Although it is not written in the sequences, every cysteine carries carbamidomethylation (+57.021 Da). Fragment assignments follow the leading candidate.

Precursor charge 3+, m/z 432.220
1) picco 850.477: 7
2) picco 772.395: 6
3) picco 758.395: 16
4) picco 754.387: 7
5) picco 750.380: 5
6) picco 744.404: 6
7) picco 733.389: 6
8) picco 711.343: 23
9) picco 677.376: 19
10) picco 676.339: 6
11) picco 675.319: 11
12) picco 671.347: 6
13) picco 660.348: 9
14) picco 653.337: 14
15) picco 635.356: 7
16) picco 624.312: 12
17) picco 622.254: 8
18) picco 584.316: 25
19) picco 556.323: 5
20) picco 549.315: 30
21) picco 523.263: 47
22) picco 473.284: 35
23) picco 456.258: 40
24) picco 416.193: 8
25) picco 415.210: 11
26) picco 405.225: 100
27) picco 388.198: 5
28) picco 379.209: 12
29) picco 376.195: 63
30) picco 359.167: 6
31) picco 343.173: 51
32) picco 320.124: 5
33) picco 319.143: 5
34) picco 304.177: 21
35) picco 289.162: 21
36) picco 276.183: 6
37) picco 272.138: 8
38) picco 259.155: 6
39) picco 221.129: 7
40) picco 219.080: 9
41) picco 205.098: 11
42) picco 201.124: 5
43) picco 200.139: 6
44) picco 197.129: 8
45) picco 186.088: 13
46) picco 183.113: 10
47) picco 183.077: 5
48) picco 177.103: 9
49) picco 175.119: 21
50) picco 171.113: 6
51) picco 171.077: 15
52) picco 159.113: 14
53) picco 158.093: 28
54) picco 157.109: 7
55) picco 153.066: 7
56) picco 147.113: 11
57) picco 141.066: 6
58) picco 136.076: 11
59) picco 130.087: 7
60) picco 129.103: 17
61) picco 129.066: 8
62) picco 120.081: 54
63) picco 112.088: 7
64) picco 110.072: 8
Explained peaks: 175.12 y1 +R | 289.16 y3 +GG | 376.20 y4 +S | 523.26 y5 +F | 624.31 y6 +T | 711.34 y7 +S | 343.17 b3 +RAD | 456.26 b4 +L | 584.32 b5 +Q | 671.35 b6 +S | 772.40 b7 +T | 157.11 y1-H2O | 158.09 y1-NH3 | 272.14 y3-NH3 | 359.17 y4-NH3 | 653.34 b6-H2O | 754.39 b7-H2O | 556.32 a5 | 744.40 a7 | 112.09 immonium R-NH3 | 120.08 immonium F
Best hit: RADLQSTFSGGR
Probability correct: 90%
Not ruled out: none
Modified residues: none; Explained intensity: 46%; Backbone bonds with an ion: 8 of 11; Taxon: Homo sapiens; Neutral mass: 1293.638 Da; Order not shown by the fragments: R1-D3

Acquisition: Sample: Homo sapiens. Conditions of this sample: strain: HEK293T; material: cells; method: Q Exactive, data-dependent MS/MS. The sample was digested using trypsin. These are HCD spectra.